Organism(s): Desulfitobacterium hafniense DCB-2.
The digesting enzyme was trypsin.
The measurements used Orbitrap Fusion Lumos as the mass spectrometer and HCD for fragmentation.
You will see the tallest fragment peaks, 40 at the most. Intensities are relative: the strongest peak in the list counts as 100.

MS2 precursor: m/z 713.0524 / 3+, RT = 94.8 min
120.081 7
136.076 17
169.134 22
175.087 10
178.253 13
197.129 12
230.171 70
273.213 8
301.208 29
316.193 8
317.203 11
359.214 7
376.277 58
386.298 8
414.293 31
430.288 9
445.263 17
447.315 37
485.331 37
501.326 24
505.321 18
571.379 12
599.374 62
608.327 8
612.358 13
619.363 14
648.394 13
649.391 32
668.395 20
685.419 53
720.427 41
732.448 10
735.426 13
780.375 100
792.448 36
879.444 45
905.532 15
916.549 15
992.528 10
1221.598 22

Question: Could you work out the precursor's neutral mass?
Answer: Using (m/z − 1.00728) × 3, the mass is 2136.135 Da.

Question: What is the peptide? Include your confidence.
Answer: (tmt)-SQYGDVINDPVAW(ox)AK(tmt)
Match confidence: 90%

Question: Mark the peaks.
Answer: 780.375 (b(5)), 230.171 (intact tag), 376.277 (y(1)), 879.444 (b(6)), 720.427 (y(4)), 447.315 (y(2)), 649.391 (y(3)), 1221.598 (b(9)), 169.134 (internal-PV-CO), 136.076 (immonium Y), 445.263 (b(2)), 916.549 (y(6)), 197.129 (internal-PV), 317.203 (b(1)), 992.528 (b(7)), 430.288 (y(2)-NH3), 608.327 (b(3))

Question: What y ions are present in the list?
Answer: y1, y2, y3, y4 and y6.

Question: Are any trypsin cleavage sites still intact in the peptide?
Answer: Missed cleavages: none.

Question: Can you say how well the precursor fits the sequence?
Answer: +4.5 ppm, based on a calculated m/z of 713.0492.

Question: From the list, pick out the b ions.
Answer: b1, b2, b3, b5, b6, b7 and b9.